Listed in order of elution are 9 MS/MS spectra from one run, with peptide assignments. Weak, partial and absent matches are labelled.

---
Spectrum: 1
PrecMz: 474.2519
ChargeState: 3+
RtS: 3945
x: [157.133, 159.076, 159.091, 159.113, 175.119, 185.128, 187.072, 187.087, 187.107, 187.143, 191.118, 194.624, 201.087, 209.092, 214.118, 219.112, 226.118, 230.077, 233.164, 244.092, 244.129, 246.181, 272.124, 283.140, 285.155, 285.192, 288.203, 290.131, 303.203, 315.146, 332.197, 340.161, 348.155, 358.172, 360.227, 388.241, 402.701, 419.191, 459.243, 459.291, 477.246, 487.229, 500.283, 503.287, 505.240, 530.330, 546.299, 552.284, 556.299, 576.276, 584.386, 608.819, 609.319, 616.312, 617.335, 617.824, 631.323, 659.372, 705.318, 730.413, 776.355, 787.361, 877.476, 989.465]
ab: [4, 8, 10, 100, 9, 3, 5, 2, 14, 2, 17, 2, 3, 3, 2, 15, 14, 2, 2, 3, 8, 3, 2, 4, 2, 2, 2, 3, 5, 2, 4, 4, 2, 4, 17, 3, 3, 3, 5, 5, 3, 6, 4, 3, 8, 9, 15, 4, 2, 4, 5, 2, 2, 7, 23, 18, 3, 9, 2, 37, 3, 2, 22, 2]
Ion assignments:
159.11: a_2+
187.11: b_2+
191.12: int FA-CO
201.09: int AE
214.12: int VGG
219.11: int FA
226.12: b_3-H2O+
230.08: int GGD
244.13: b_3+
246.18: y_2+
272.12: int AEA
283.14: b_4-H2O+
285.16: int AVGG
285.19: y_3-H2O+
303.20: y_3+
348.16: int FAE
358.17: int GGDK
360.23: y_4+
419.19: int FAEA
459.29: y_5+
503.29: y_10++
530.33: y_6+
608.82: y_13-H2O++
609.32: y_13-H2O++ M+1
617.82: y_13++
659.37: y_7+
730.41: y_8+
877.48: y_9+
Likeliest peptide: SVGGDKFAEAVGGVK
Reliability: 0.99
Other possibilities: nothing close
Formula: C62H101N17O21 | Protein: 30S ribosomal protein S1 (rpsA, Q5LVA0) | Order not shown by the fragments: S1-V2, G4-D5, V14-K15

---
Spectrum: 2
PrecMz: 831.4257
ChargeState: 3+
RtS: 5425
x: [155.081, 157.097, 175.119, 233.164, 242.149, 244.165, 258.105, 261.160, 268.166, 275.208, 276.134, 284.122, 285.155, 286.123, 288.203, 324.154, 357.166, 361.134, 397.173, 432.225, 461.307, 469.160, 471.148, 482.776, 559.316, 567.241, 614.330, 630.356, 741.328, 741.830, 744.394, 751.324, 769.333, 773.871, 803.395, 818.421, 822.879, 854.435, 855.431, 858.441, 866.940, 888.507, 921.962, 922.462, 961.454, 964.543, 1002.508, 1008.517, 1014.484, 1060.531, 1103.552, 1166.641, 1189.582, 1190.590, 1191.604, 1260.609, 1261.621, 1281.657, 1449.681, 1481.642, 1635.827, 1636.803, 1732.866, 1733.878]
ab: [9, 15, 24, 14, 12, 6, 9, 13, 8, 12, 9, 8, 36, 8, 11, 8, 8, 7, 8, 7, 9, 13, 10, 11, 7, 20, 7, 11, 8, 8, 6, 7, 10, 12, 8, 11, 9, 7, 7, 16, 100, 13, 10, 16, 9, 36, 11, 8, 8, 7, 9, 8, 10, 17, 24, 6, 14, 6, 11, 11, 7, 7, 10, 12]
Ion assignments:
157.10: b_2+
275.21: y_2+
284.12: int PEG
285.16: b_3+
324.15: int PPE
432.23: b_4+
461.31: y_4+
482.78: y_9++
567.24: int PPEGAD
614.33: b_6-H2O+
818.42: y_16++
866.94: y_17++
921.96: y_18-H2O++
922.46: y_18-NH3++
964.54: y_9+
1166.64: y_11+
1281.66: y_12+
1635.83: y_16+
1732.87: y_17+
1733.88: y_17+ M+1
Likeliest peptide: GVQFSLQPPEGADTTPGYSVSVKK
Reliability: 0.90
Other possibilities: nothing close
Formula: C111H174N28O37 | Protein: Uncharacterized protein (SPO3652, Q5LMB1) | Order not shown by the fragments: G1-V2, S5-Q7, P9-A12, P16-V20, S21-V22

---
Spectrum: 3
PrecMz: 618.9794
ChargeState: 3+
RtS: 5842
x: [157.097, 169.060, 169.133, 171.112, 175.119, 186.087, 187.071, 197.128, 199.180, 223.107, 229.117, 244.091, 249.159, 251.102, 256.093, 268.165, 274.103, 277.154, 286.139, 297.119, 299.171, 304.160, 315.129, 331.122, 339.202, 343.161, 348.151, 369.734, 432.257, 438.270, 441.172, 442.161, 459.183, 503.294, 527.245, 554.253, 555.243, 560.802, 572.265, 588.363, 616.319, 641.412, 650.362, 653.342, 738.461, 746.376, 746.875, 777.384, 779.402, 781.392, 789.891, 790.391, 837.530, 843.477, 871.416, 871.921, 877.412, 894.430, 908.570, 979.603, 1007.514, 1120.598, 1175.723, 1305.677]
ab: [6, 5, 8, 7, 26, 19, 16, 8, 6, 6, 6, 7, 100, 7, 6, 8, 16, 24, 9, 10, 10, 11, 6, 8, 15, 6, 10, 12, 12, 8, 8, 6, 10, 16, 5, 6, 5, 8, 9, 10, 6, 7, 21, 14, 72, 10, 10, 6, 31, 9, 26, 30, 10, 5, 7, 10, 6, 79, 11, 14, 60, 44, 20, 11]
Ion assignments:
169.06: int GE-H2O
175.12: y_1+
186.09: int GQ
187.07: int GE
223.11: int YS-CO
229.12: int ID
244.09: int GEG
249.16: a_2+
251.10: int YS
256.09: int SGE-H2O
274.10: int SGE
277.15: b_2+
297.12: int EGQ-H2O
299.17: int GQL
304.16: y_2+
315.13: int EGQ
331.12: int SGEG
432.26: y_3+
503.29: y_4+
560.80: y_9++
616.32: y_10-NH3++
650.36: y_5+
653.34: y_11++
746.38: y_13++
746.88: y_13++ M+1
779.40: y_6+
789.89: y_14++
790.39: y_14++ M+1
871.42: y_15++
871.92: y_15++ M+1
877.41: y_7-NH3+
894.43: y_7+
1007.51: y_8+
1120.60: y_9+
1305.68: y_11+
Likeliest peptide: IYSGEGQLIDEFAKER
Reliability: 0.99
Other possibilities: nothing close
Formula: C82H127N21O28 | Protein: Penicillin-binding protein 1A (mrca, Q5LQA6) | Order not shown by the fragments: G4-E5, G6-Q7

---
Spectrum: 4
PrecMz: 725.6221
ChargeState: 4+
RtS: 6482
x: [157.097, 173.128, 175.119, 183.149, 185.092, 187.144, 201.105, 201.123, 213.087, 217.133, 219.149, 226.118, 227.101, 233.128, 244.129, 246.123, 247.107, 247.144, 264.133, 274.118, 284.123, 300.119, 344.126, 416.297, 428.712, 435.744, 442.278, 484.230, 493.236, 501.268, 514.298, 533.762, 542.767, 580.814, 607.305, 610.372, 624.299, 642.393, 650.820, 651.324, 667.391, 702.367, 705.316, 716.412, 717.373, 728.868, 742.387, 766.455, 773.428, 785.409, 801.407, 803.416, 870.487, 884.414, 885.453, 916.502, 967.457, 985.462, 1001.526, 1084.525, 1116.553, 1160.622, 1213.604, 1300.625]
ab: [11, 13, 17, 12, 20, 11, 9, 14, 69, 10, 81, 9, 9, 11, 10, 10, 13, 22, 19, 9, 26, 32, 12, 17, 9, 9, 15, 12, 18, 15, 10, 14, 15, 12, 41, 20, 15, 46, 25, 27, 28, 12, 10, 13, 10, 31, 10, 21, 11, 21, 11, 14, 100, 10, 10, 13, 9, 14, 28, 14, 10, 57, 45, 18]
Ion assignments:
157.10: int GV
173.13: int TV-CO
185.09: int SP
201.12: int TV
213.09: int PD
219.15: a_2+
227.10: int PE
244.13: int KD
247.14: b_2+
284.12: int PDA
300.12: int SPD
344.13: int PDM
416.30: y_3+
435.74: y_7++
501.27: y_8++
607.31: y_10++
624.30: int PDAPKD
642.39: y_5+
650.82: y_11++
651.32: y_11++ M+1
728.87: y_13++
742.39: b_14-NH3++
773.43: y_6+
785.41: y_14++
870.49: y_7+
1001.53: y_8+
1116.55: y_9+
1213.60: y_10+
1300.63: y_11+
Likeliest peptide: FVPDAPKDPYTVLGVSPDMPMPEIRK
Reliability: 0.90
Other possibilities: nothing close
Formula: C132H207N31O38S2 | Protein: DnaJ-like protein DjlA, putative (SPO1108, Q5LUE6) | Order not shown by the fragments: F1-V2, P3-V12, G14-V15, P22-E23, I24-K26

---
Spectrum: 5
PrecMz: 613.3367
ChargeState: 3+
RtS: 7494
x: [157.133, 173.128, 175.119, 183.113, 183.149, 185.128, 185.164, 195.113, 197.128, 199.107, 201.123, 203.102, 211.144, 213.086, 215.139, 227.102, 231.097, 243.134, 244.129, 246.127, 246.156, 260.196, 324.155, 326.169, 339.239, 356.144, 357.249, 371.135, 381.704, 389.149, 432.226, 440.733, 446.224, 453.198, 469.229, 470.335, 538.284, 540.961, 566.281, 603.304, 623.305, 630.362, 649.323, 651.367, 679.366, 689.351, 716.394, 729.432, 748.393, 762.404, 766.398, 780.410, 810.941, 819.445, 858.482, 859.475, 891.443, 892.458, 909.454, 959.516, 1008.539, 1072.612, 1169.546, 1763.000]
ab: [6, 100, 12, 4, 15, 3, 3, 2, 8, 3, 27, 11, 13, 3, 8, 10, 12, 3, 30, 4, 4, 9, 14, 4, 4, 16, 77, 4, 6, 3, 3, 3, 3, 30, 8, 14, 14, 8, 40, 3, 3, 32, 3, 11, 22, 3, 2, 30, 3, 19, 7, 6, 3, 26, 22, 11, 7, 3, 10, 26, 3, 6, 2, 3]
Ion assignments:
173.13: a_2+
183.11: b_2-H2O+
183.15: int LP-CO
195.11: int PP
197.13: int VP
199.11: int PE-CO
201.12: b_2+
203.10: int TE-CO
211.14: int LP
213.09: int TE-H2O
215.14: int LT
227.10: int PE
231.10: int TE
243.13: int EL
260.20: y_2+
324.16: int PPE
339.24: y_3-H2O+
356.14: int PEE
357.25: y_3+
371.14: int EVC[+57.0215]-H2O
389.15: int EVC[+57.0215]
453.20: int PPEE
469.23: int PEEL
470.34: y_4+
566.28: int PPEEL
630.36: y_5+
679.37: int PPEELL
729.43: y_6+
748.39: b_7-H2O+
762.40: y_13-NH3++
766.40: b_7+
819.45: y_14++
858.48: y_7+
959.52: y_8+
1072.61: y_9+
Likeliest peptide: TVPPEELLTEVC[+57.0215]LPLK
Reliability: 0.99
Other possibilities: nothing close
Formula: C83H140N18O26S | Protein: Transcriptional regulator, AraC family (SPO3615, Q5LME8) | Order not shown by the fragments: T1-V2, P3-L7, L15-K16

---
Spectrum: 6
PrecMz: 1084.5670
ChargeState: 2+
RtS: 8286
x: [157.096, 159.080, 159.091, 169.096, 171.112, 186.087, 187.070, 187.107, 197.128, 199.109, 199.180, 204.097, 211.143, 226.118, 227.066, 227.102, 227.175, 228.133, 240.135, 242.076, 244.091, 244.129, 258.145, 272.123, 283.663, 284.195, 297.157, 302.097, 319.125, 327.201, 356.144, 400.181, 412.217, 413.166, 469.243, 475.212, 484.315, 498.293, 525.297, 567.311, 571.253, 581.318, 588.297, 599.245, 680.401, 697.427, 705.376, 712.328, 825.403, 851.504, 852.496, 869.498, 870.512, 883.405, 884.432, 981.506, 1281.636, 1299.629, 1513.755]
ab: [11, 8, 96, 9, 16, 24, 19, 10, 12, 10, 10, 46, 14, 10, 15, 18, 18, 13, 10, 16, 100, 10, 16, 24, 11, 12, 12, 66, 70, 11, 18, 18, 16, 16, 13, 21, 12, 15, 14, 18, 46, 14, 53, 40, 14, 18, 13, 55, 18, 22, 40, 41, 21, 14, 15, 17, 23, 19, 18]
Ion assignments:
157.10: int GV
159.09: W immonium
169.10: int AP
171.11: b_2+
186.09: y_2-H2O+
187.07: y_2-NH3+
199.11: int PE-CO
199.18: int LL-CO
204.10: y_2+
227.10: int PE
227.18: int LL
228.13: int LN
240.14: b_3-H2O+
244.09: int DQ
258.15: b_3+
272.12: int GVD
284.20: int ILG
302.10: y_3-NH3+
319.13: y_3+
327.20: int LNV
356.14: int PEE
400.18: y_4-H2O+
413.17: int PEEG
475.21: y_5+
484.32: b_5+
588.30: y_6+
599.25: int PEEGW
680.40: b_7-NH3+
697.43: b_7+
712.33: int PEEGWI
851.50: b_9-H2O+
852.50: b_9-NH3+
869.50: b_9+
1281.64: y_12-H2O+
1299.63: y_12+
Likeliest peptide: LGSLLNVTAPEEGWILGVDQG
Reliability: 0.90
Other possibilities: nothing close
Formula: C97H154N24O32 | Protein: Molybdopterin guanine dinucleotide synthesis (SPO0309, Q5LX89) | Order not shown by the fragments: L1-G2, N6-V7, T8-A9, P10-I15, G17-V18, Q20-G21

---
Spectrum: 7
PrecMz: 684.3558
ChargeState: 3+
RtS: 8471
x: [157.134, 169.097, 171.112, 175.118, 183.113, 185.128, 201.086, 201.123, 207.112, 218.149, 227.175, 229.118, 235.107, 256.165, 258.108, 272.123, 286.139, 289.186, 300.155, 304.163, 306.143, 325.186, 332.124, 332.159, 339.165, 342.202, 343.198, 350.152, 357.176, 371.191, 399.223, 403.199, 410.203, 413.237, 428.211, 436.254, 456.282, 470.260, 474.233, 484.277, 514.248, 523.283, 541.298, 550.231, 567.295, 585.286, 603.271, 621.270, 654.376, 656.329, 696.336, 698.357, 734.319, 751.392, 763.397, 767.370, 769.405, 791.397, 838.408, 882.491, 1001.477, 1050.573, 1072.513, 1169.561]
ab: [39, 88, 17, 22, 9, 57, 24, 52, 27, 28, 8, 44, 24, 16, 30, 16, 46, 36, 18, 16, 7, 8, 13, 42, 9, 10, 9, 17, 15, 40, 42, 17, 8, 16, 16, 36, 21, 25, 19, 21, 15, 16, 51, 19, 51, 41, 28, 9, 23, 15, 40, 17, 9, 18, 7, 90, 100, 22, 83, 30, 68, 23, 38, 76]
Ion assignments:
157.13: a_2+
169.10: int PA
171.11: int LG
185.13: b_2+
201.09: int AE
201.12: y_2-NH3+
207.11: int AY-CO
218.15: y_2+
229.12: int DL
235.11: int AY
256.17: b_3+
258.11: int AAD
272.12: int AAE
286.14: int DLG
289.19: y_3+
300.16: int ADL
306.14: int AYA
332.12: int AEM
332.16: int PAY
342.20: int IDI
343.20: a_4+
350.15: int MFA
357.18: int ADLG
371.19: b_4+
399.22: int DLGI
403.20: int PAYA
436.25: y_4+
456.28: a_5+
474.23: int PAYAA
484.28: b_5+
523.28: b_6-H2O+
541.30: b_6+
567.30: y_5+
585.29: y_11++
603.27: int PAYAAE
654.38: b_7+
696.34: y_6+
751.39: b_8-H2O+
767.37: y_7+
769.41: b_8+
838.41: y_8+
882.49: b_9+
1001.48: y_9+
1050.57: b_11+
1072.51: y_10+
1169.56: y_11+
Likeliest peptide: LAADLGIDIPAYAAEMFAAK
Reliability: 0.99
Other possibilities: nothing close
Formula: C94H147N21O28S | Protein: inorganic diphosphatase (ppaC, Q5LNQ6) | Order not shown by the fragments: L1-A2, A19-K20

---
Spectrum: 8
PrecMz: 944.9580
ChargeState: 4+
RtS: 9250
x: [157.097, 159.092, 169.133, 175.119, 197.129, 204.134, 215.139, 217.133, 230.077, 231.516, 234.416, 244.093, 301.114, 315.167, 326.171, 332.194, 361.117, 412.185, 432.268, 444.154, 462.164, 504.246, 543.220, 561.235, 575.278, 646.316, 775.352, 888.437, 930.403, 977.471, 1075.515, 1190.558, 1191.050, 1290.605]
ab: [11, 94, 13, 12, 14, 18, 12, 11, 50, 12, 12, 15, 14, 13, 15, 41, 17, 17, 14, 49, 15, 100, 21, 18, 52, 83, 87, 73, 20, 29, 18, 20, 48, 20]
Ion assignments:
157.10: int VG
159.09: W immonium
204.13: y_2+
230.08: b_3+
244.09: int DQ
301.11: int GDQ
315.17: y_3-NH3+
332.19: y_3+
361.12: b_4+
444.15: b_5-H2O+
462.16: b_5+
504.25: y_5+
543.22: b_6-H2O+
561.24: b_6+
575.28: y_6+
646.32: y_7+
775.35: y_8+
888.44: y_9+
1075.52: y_20++
1290.61: y_12+
Likeliest peptide: DGGMTVGPASDQLVGELKEIGVTMTSEWLEAAGDQGK
Reliability: 0.90
Other possibilities: nothing close
Formula: C160H258N42O59S2 | Protein: Bacterial extracellular solute-binding protein, family 7 (SPO3665, Q5LM98) | Order not shown by the fragments: D1-G3, G7-L17, K18-T25, S26-W28, G33-D34, G36-K37

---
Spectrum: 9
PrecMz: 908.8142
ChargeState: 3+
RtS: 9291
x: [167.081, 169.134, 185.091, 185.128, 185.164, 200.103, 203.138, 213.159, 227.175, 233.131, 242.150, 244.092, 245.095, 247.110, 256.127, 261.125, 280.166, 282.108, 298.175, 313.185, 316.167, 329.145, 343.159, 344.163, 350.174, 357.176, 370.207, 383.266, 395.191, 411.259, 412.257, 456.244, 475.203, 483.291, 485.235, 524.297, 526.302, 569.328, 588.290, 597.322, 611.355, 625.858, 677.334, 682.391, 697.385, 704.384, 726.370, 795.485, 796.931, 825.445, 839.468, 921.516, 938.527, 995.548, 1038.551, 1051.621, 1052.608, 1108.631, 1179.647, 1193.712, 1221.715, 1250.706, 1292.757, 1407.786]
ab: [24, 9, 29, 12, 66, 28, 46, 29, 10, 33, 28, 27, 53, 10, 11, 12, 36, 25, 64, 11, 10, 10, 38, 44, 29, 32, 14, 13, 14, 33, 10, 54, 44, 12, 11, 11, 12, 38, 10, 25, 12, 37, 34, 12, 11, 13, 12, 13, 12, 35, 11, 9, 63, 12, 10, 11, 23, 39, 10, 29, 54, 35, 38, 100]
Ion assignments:
185.13: y_2-H2O+
185.16: a_2+
203.14: y_2+
213.16: b_2+
242.15: int GAL
244.09: int DGA
313.19: int AQL
329.15: int VDN
343.16: int DNL
350.17: y_3+
357.18: int NLE
370.21: int LGAQ
412.26: int QAIV
456.24: b_5+
475.20: int PMVM[+15.9949]
483.29: int QLLQ
569.33: b_6+
588.29: int PMVM[+15.9949]L
677.33: y_6+
697.39: b_8+
825.45: b_9+
938.53: b_10+
1051.62: b_11+
1250.71: b_13+
Likeliest peptide: VIDGALGAQLLQAIVDNLENPMVM[+15.9949]LA
Reliability: 0.80
Other possibilities: VIDGALGAQLLQAIVDNLENPM[+15.9949]VMLA, probability 0.10
The fragments leave the site open.
Protein: Acetyltransferase component of pyruvate dehydrogenase complex (pdhC, Q5LR87)

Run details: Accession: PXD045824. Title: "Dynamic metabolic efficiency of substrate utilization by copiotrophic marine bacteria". Species in the dataset: Alteromonas macleodii and Ruegeria pomeroyi DSS-3. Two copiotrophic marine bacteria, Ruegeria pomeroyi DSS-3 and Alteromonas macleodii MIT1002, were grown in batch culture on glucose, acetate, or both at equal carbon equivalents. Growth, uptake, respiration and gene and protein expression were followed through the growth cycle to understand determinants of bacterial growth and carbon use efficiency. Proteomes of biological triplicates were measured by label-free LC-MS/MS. Recorded for this sample: strain: DSS-3; material: cells; medium: acetate. Proteolytic enzyme: trypsin. Mass spectrometer: Orbitrap Fusion.